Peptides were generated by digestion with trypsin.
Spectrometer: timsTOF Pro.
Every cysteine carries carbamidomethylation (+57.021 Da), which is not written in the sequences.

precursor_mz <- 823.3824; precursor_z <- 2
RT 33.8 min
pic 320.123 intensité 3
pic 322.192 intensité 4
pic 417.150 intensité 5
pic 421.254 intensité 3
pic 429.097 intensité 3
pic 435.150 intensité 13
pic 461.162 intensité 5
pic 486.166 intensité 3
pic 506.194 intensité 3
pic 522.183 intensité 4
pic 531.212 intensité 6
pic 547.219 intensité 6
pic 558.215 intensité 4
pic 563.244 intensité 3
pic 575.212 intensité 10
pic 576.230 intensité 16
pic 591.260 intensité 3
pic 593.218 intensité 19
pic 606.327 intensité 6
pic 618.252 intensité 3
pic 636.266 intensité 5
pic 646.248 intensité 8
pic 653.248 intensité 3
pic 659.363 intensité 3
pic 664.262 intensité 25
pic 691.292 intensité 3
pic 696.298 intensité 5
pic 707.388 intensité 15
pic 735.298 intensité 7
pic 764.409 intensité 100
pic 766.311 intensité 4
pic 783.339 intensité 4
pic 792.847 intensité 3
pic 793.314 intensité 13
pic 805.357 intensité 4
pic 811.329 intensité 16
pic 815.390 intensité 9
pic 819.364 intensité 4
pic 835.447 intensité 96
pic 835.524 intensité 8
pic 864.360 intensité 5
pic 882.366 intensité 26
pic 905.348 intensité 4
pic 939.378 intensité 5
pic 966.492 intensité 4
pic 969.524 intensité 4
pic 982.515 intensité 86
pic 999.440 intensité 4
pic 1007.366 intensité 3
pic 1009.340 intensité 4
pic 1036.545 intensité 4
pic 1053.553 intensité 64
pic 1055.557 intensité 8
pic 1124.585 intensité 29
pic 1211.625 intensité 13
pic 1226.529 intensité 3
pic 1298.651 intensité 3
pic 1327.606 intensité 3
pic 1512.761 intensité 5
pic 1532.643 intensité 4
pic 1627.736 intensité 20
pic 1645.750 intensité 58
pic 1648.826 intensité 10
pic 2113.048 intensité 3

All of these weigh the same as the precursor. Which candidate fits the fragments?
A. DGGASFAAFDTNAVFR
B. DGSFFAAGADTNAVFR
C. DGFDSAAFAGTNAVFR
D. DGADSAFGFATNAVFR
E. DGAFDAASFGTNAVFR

Answer: C
Count of matched b and y ions: 5 for A, 6 for B, 18 for C, 7 for D and 9 for E.

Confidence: 99%
Matched peaks: 764.409: y(7); 835.447: y(8); 982.515: y(9); 1053.553: y(10); 1124.585: y(11); 882.366: b(9); 664.262: b(7); 593.218: b(6); 811.329: b(8); 707.388: y(6); 435.150: b(4); 793.314: b(8)-H2O; 1211.625: y(12); 575.212: b(6)-H2O; 646.248: b(7)-H2O; 606.327: y(5); 939.378: b(10); 636.266: a(7); 864.360: b(9)-H2O; 783.339: a(8); 522.183: b(5); 322.192: y(2); 320.123: b(3); 421.254: y(3)